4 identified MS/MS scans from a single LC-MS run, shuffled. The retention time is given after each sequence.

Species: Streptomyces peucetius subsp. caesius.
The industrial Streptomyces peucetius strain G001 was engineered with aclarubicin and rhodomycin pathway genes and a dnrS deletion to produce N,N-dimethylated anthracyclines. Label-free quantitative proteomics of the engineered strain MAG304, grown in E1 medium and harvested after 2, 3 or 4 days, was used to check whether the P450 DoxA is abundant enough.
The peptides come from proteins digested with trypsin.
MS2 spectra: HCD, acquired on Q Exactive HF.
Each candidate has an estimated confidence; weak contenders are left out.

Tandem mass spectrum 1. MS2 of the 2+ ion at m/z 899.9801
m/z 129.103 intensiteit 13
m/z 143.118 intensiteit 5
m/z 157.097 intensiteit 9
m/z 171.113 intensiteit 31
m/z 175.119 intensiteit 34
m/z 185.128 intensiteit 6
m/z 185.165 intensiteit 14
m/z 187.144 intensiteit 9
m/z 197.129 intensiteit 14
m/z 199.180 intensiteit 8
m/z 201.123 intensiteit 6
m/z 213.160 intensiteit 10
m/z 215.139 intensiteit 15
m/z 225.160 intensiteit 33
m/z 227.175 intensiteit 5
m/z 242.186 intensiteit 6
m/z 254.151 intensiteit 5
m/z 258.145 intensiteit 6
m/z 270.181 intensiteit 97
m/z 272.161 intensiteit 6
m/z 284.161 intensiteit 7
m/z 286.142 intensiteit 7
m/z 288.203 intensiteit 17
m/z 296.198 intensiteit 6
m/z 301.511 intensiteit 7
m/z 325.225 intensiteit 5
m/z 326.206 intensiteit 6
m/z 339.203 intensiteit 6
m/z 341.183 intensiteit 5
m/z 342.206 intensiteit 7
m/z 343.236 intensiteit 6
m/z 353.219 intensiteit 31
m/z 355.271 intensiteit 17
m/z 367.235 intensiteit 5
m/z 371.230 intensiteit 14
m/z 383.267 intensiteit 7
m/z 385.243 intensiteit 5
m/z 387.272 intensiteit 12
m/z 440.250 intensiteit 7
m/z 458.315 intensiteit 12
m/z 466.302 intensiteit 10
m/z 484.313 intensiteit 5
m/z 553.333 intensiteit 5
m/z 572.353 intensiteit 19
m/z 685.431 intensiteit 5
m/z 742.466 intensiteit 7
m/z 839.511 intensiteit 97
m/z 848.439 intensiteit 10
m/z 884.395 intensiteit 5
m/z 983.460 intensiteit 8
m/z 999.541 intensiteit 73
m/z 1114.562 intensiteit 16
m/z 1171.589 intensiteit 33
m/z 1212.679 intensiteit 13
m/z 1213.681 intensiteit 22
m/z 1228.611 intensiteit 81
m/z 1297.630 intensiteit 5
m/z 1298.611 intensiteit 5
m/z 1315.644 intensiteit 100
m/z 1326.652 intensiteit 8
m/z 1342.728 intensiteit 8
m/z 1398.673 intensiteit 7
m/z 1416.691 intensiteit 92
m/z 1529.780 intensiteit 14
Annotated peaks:
ion	m/z
y13	1315.644
b3	270.181
y8	839.511
y14	1416.691
y12	1228.611
y9	999.541
y1	175.119
y11	1171.589
b2	171.113
y5	572.353
a4	355.271
y2	288.203
y10	1114.562
internal-LT	215.139
internal-VL-CO	185.165
internal-GVLT	371.230
y15	1529.780
internal-LT-H2O	197.129
internal-GV-CO	129.103
y3	387.272
internal-VL	213.160
b5-H2O	466.302
internal-LT-CO	187.144
internal-GV	157.097
b4	383.267
y14-H2O	1398.673
a3	242.186
y6	685.431
y13-H2O	1297.630
b5	484.313
y13-NH3	1298.611
a2	143.118
b6-H2O	553.333
Sequences that fit:
1. IGVLTSGGDC[Carbamidomethyl]PGLNAVIR (confident, 99%)
Elution time: 52.1 minutes

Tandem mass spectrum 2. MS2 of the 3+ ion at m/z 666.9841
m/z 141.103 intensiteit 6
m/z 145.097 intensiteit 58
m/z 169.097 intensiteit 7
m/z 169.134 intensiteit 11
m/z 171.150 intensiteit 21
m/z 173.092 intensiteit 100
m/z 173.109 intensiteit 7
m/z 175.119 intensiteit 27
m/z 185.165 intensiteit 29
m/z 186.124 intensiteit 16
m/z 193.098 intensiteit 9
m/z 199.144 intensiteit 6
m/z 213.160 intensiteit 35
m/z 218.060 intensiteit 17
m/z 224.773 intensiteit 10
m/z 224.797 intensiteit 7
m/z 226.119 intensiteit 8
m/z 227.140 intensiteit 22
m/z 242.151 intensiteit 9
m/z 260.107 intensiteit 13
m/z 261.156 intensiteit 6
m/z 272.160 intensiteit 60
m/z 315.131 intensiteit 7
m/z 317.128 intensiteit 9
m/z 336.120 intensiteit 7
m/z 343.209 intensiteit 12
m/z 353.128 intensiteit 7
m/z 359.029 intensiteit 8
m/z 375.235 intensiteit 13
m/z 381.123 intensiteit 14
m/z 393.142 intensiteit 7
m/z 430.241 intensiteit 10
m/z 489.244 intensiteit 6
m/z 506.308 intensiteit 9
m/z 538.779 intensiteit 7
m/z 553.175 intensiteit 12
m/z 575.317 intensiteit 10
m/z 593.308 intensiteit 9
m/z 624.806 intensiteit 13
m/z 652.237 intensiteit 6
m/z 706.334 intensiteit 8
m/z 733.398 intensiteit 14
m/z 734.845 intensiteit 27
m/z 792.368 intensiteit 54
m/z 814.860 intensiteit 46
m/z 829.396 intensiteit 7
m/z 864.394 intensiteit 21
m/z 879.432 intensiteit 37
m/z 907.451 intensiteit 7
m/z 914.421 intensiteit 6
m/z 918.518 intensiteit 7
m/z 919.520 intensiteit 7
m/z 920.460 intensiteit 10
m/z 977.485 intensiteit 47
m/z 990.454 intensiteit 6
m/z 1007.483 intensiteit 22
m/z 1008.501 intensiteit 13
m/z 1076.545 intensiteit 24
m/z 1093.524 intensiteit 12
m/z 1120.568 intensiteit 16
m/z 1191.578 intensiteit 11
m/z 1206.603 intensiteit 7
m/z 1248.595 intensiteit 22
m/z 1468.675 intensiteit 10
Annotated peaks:
ion	m/z
b2	173.092
b3	272.160
a2	145.097
y7	792.368
y9	977.485
y15++	814.860
y14++	734.845
y1	175.119
y10	1076.545
y12	1248.595
internal-VV-CO	171.150
y16++	864.394
internal-C[Carbamidomethyl]G	218.060
internal-GK	186.124
internal-C[Carbamidomethyl]GY	381.123
y3	375.235
y12++	624.806
internal-VC[Carbamidomethyl]	260.107
y11	1191.578
y5	575.317
y8	920.460
y14	1468.675
internal-VC[Carbamidomethyl]G	317.128
y13++	706.334
y10++	538.779
internal-YGD	336.120
internal-GYGD	393.142
y9++	489.244
internal-VV	199.144
Sequences that fit:
1. TAVVC[Carbamidomethyl]GYGDVGKGC[Carbamidomethyl]AESLR (confident, 99%)
Elution time: 33.6 minutes

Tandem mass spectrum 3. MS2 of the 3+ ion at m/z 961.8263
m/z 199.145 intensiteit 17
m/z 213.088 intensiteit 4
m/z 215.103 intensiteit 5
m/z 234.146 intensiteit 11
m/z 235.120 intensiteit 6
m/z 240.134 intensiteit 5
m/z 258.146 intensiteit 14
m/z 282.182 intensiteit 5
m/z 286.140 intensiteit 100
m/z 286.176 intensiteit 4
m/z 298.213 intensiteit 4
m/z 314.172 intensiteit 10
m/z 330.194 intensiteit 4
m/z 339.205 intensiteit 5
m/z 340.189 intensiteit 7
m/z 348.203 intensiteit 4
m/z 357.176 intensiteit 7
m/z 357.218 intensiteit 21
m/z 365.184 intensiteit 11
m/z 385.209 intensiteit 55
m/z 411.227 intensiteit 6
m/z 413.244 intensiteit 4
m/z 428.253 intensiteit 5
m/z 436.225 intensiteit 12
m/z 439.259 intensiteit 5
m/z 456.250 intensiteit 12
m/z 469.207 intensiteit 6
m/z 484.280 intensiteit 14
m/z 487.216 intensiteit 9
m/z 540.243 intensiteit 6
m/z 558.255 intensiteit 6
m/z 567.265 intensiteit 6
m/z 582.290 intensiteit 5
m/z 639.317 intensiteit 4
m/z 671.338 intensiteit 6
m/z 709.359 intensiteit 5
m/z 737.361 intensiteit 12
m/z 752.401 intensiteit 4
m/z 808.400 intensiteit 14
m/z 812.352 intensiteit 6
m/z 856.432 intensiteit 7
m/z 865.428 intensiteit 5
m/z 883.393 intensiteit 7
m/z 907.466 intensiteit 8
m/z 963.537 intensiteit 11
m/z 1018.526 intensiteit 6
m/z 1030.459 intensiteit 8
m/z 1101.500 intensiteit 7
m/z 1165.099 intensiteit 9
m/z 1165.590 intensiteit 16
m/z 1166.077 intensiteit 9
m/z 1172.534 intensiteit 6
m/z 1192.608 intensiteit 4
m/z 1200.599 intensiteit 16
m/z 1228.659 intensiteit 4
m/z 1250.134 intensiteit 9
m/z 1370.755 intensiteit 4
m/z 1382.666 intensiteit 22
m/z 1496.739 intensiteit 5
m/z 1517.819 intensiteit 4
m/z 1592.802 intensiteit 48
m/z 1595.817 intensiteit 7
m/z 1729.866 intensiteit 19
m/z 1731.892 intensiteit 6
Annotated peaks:
ion	m/z
b3	286.140
b4	385.209
y15	1592.802
y13	1382.666
a4	357.218
y16	1729.866
internal-VV	199.145
y24++	1200.599
b5	484.280
a3	258.146
y4	436.225
y2	234.146
y3	365.184
internal-DVV	314.172
y23++	1165.099
y25++	1250.134
y9	1030.459
y10	1101.500
y16-H2O++	856.432
y8	883.393
y7	812.352
internal-HP	235.120
y5	567.265
y11	1172.534
y16++	865.428
internal-DV	215.103
internal-PIA	282.182
internal-DVVV	413.244
internal-IHP	348.203
b9-H2O	752.401
internal-VVV	298.213
Sequences that fit:
1. ADVVVAGGTEAAIHPLPIAAFANMMAMSK (confident, 99%)
Elution time: 66.4 minutes

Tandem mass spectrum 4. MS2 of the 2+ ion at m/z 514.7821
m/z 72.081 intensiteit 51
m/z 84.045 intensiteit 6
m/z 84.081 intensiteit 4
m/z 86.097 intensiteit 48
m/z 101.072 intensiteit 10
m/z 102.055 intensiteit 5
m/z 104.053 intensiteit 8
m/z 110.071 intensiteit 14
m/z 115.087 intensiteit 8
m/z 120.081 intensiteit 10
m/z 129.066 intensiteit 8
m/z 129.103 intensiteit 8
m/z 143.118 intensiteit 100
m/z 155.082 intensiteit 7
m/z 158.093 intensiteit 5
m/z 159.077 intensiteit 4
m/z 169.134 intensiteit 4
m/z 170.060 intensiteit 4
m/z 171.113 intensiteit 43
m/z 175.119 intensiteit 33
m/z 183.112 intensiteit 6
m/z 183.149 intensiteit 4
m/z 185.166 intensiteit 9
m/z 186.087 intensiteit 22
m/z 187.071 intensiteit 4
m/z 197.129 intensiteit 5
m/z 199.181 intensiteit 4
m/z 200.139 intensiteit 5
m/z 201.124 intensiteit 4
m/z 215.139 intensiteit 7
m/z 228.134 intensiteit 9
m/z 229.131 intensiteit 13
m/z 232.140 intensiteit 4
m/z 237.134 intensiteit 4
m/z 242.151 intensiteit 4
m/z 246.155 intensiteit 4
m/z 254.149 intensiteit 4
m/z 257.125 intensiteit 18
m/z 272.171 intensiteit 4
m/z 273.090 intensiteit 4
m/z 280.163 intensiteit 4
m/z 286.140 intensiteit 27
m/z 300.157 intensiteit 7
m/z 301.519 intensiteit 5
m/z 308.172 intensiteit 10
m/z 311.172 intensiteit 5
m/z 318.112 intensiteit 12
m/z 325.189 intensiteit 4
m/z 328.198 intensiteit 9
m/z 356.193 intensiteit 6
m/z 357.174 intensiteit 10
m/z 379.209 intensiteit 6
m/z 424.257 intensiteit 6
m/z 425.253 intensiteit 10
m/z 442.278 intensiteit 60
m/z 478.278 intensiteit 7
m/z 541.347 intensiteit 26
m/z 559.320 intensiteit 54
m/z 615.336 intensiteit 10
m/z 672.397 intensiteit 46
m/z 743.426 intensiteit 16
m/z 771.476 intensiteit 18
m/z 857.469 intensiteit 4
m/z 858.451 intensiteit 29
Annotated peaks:
ion	m/z
a2	143.118
y4	442.278
imm. V	72.081
imm. L/I	86.097
b2	171.113
y1	175.119
y8	858.451
b3	286.140
y5	541.347
y7	743.426
internal-DAM	318.112
b4	357.174
y4-NH3	425.253
y3-NH3	328.198
imm. M	104.053
internal-VP	197.129
y1-NH3	158.093
y2	232.140
internal-VP-CO	169.134
internal-DA	187.071
internal-DA-CO	159.077
Sequences that fit:
1. AVDAMVPIGR (confident, 99%)
Probably co-isolated: GAGAVLPSLSR [z=2] - b2 129.066, b3 186.087, b4 257.125, b5 356.193, y5 559.320, y7 771.476
Elution time: 38.9 minutes